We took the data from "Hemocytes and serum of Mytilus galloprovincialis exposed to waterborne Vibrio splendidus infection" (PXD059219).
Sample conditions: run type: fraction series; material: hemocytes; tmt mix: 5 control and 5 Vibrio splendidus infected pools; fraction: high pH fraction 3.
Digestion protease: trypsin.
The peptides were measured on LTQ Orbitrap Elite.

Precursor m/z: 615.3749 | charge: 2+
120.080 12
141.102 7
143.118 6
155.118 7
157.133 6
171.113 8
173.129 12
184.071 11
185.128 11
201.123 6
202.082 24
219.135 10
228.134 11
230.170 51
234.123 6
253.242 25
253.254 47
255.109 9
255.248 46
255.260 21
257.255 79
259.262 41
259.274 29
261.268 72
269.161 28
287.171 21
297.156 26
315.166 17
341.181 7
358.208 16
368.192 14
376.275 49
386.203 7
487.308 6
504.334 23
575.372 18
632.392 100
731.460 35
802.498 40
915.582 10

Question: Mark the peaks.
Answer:
* 376.275 = y1
* 504.334 = y2
* 575.372 = y3
* 632.392 = y4
* 731.460 = y5
* 802.498 = y6
* 915.582 = y7
* 202.082 = b3
* 315.166 = b4
* 487.308 = y2-NH3
* 184.071 = b3-H2O
* 297.156 = b4-H2O
* 287.171 = a4
* 228.134 = internal AVG
* 230.170 = whole tag

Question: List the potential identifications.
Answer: GGSIIAVGAQK[TMT6plex]
Estimated probability: 99%

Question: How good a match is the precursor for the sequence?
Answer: The theoretical value, m/z 615.3744, yields a relative error of +0.8 ppm.

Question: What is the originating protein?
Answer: Actin-interacting protein 1 (MGAL_10B076930, A0A8B6HDB4), residues 451 to 461.

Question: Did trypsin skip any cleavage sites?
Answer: There are none.